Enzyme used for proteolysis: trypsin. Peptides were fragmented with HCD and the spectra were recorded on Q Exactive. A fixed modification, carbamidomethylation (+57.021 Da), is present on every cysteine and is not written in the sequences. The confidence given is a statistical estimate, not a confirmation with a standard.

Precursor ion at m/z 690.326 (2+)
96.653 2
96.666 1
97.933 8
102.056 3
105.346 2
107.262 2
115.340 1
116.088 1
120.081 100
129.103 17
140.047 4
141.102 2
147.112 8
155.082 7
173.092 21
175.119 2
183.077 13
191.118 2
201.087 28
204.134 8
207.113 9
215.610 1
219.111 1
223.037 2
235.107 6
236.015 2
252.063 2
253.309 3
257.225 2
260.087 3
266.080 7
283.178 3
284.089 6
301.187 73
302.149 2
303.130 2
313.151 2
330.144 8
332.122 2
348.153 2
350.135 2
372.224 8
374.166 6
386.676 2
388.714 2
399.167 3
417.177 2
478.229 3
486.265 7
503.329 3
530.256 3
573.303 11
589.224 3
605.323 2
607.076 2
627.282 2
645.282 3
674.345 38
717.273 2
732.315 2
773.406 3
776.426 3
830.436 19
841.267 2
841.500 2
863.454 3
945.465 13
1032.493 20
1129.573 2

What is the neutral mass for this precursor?
The m/z less the proton mass (1.00728), all multiplied by 2, is 1378.637 Da.

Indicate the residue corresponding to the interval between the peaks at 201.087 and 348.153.
Gap: 147.066 | Match: phenylalanine (F) | Residue mass: 147.068

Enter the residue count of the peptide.
The peptide has 14 residues.

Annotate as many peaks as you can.
- y1 +K, 147.112
- y2 +G, 204.134
- y3 +P, 301.187
- y4 +A, 372.224
- y5 +N, 486.265
- y6 +S, 573.303
- y7 +T, 674.345
- y8 +V, 773.406
- y9 +G, 830.436
- y10 +D, 945.465
- y11 +S, 1032.493
- b2 +EA, 201.087
- b3 +F, 348.153
- y1-H2O, 129.103
- y3-H2O, 283.178
- b2-H2O, 183.077
- b3-H2O, 330.144
- b4-H2O, 417.177
- b6-H2O, 589.224
- a1, 102.056
- a2, 173.092
- internal-PG, 155.082
- internal-AF-CO, 191.118
- internal-FS-CO, 207.113
- internal-AF, 219.111
- internal-FS, 235.107
- internal-SDG, 260.087
- internal-TSN, 303.130
- internal-FSD-H2O, 332.122
- internal-FSD, 350.135
- internal-TSNA, 374.166
- Imm-F, 120.081

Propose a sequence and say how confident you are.
EAFSDGVTSNAPGK, probability 0.99

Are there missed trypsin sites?
No site was missed.

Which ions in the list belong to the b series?
b2 and b3.

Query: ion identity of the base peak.
That's Imm-F at m/z 120.081, in other words the immonium ion of phenylalanine.

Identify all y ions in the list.
y1, y2, y3, y4, y5, y6, y7, y8, y9, y10 and y11.